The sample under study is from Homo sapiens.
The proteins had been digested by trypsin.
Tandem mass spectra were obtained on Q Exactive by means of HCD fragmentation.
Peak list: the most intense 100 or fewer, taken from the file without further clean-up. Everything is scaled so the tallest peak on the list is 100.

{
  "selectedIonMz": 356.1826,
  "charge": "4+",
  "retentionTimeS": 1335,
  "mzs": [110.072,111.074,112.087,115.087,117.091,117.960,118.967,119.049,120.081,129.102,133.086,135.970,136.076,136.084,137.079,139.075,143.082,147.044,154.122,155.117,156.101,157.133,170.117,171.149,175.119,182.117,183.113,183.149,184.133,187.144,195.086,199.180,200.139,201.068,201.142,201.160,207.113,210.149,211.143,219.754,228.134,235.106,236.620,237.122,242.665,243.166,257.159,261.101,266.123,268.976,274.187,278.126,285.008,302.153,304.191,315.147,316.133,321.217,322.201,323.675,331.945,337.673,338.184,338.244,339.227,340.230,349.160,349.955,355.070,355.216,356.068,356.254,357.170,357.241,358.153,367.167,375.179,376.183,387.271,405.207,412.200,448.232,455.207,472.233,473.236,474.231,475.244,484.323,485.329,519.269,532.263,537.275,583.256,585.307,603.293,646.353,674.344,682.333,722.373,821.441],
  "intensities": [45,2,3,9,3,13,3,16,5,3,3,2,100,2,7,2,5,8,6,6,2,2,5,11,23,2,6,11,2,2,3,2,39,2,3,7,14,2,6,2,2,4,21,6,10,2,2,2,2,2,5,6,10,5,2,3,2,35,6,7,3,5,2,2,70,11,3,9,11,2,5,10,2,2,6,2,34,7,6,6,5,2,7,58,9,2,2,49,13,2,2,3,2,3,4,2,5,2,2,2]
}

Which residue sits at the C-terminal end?
R (arginine).

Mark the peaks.
imm H 110.07; imm H isotope 111.07; imm R-NH3 112.09; int(AA-CO) 115.09; imm Y 136.08; imm Y isotope 137.08; int(AA) 143.08; y1 175.12; int(LP-CO) 183.15; int(GH) 195.09; int(PC) 201.07; a2 207.11; int(LP) 211.14; b2 235.11; y4^2+ 236.62; y4^2+ isotope 237.12; y2-NH3 261.10; int(AGH) 266.12; y2 278.13; y3-H2O 357.17; y3-NH3 358.15; y3 375.18; y3 isotope 376.18; y4-NH3 455.21; y4 472.23; y4 isotope 473.24; b6-H2O 583.26; y5 585.31; b7-H2O 682.33; y6 722.37; y7 821.44

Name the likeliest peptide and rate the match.
1) YAAGHTVHLPPCR (prob. 0.99)

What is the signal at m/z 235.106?
Ion: b2. m/z: 235.106. Corresponds to the first 2 residues (YA), charge 1+.

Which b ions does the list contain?
b2.